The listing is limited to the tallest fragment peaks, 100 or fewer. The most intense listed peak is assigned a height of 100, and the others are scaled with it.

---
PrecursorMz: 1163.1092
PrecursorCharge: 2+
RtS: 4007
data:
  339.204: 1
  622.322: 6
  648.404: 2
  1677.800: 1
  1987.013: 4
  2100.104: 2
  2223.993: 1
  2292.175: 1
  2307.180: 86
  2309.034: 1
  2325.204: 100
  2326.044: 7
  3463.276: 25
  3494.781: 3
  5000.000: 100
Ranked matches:
* QPIPVLPTVHYNMGGVPTNYK (uncertain)
Precursor neutral mass: 2324.204 Da
Peak identities: {"y5": 622.322, "y15": 1677.800, "y18": 1987.013, "y19": 2100.104, "b3": 339.204, "b6": 648.404, "prec": 2325.204}

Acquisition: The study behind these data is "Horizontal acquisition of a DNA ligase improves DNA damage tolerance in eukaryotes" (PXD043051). Sample from Adineta vaga. Recorded for this sample: material: whole animal soluble protein extract. Digestion was done with trypsin. Source instrument: timsTOF Pro.